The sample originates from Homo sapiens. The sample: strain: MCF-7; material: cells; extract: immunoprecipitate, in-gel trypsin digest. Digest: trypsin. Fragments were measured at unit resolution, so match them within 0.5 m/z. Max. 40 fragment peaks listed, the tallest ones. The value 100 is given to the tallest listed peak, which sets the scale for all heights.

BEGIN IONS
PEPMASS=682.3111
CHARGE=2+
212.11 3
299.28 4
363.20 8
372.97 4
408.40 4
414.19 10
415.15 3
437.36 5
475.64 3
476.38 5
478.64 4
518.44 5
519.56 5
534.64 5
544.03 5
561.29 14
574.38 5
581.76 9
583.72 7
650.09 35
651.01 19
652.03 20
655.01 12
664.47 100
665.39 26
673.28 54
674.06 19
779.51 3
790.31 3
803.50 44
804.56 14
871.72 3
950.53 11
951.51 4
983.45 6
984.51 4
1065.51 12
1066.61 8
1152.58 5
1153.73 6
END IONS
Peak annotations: y3+ +TSR at 363.20 | y4+ +I at 476.38 | y7+ +PET at 803.50 | y8+ +M[Oxidation] at 950.53 | y9+ +D at 1065.51 | y10+ +S at 1152.58 | b2+ +[Delta:H(2)C(2)]-NA at 212.11 | b3+ +S at 299.28 | b4+ +D at 414.19 | b5+ +M[Oxidation] at 561.29 | b9-H2O+ at 983.45 | precursor-H2O++ at 673.28 | b4+ isotope at 415.15 | y7+ isotope at 804.56 | y8+ isotope at 951.51 | y9+ isotope at 1066.61
Match: [Delta:H(2)C(2)]-NASDM[Oxidation]PETITSR (80%)
Neutral mass: 1362.608 Da